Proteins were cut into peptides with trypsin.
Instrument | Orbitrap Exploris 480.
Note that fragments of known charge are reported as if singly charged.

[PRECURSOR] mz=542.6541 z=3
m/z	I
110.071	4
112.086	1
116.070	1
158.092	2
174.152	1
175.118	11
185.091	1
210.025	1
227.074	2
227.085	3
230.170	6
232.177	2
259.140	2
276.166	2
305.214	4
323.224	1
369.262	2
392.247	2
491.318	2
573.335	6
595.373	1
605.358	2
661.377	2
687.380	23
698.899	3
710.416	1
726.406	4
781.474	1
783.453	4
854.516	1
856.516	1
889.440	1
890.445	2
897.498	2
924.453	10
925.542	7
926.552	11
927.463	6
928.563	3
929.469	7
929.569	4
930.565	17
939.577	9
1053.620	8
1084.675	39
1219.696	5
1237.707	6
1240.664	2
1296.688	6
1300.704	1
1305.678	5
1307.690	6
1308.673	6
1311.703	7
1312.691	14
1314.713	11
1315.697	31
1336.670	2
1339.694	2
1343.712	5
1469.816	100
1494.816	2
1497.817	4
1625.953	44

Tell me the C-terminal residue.
Arginine, R.

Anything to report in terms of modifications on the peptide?
Reportable modification: yes; a TMTpro tag on the N-terminus and a TMTpro tag on K1.

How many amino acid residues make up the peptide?
9 amino acid residues.

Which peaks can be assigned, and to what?
imm(R-NH3) 112.086; y1-NH3 158.092; y1 175.118; y2-NH3 259.140; y2 276.166; intact tag 305.214; b1++ 369.262; y5 573.335; y6 687.380; y8 889.440; b3 939.577; b4 1053.620; b6-H2O 1219.696; b6 1237.707; precursor 1625.953

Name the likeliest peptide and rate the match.
[+304.2071]-K[+304.2071]SDNPSITR - 99%